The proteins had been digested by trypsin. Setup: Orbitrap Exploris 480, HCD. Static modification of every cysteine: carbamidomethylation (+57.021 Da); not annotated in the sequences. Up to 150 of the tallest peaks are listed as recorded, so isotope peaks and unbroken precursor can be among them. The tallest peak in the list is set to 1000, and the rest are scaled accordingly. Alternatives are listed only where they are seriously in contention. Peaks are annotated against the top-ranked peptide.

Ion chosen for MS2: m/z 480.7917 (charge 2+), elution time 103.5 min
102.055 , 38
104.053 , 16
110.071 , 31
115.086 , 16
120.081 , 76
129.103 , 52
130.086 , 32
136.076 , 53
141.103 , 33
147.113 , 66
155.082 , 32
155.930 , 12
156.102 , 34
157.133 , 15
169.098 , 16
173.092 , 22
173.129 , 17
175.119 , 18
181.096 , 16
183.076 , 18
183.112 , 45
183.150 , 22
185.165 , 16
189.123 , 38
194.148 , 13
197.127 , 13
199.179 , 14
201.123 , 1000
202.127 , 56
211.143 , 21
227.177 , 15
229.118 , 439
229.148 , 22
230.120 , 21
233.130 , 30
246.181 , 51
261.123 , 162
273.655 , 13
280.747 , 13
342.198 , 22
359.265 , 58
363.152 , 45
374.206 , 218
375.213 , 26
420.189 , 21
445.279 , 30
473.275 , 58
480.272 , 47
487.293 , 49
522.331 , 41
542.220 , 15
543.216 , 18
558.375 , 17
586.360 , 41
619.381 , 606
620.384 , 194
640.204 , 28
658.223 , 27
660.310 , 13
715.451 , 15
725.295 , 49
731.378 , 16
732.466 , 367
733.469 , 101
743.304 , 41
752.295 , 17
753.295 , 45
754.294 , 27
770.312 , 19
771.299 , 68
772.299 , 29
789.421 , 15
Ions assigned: y1-H2O 129.103, y1-NH3 130.086, immonium Y 136.076, y1 147.113, internal-IP-CO 183.150, internal-II-CO 199.179, a2 201.123, a2 iso1 202.127, internal-IP 211.143, internal-II 227.177, b2 229.118, b2 iso1 230.120, internal-PY-CO 233.130, y2 246.181, internal-PY 261.123, b3 342.198, y3 359.265, internal-IPY 374.206, internal-IPY iso1 375.213, internal-PYIV 473.275, internal-IIPY 487.293, y4 522.331, y5 619.381, y5 iso1 620.384, y6 732.466, y6 iso1 733.469
Possible peptides:
1. DIIPYIVK - secure
Mods: none
Formula: C47H77N9O12
Calculated monoisotopic mass: 959.5692 Da
Mass error: -0.3 ppm
Bonds covered: 6 of 7
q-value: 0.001
Measured neutral mass: 959.569 Da
Order not shown by the fragments: D1-I2